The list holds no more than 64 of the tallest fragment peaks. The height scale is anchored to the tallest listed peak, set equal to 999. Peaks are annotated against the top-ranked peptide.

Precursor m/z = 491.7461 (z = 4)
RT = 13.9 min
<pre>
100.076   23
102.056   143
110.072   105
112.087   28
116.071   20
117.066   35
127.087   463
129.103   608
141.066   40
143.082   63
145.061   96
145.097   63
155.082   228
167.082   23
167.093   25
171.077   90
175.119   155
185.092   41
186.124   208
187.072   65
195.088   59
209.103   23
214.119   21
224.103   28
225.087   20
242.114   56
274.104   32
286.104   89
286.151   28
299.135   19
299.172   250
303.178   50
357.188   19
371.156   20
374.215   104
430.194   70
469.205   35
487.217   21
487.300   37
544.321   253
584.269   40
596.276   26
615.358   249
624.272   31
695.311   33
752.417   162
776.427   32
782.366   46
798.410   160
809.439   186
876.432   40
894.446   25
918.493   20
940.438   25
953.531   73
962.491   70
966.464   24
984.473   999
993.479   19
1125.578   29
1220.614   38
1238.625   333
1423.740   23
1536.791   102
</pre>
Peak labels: nothing assigned
Assignment: unknown

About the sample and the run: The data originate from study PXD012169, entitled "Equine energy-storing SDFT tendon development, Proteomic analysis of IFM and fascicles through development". Sample from Equus caballus. The sample: material: superficial digital flexor tendon fascicles; time: 0 days (not weight-bearing). Proteins were cut into peptides with trypsin. Instrument | Q Exactive.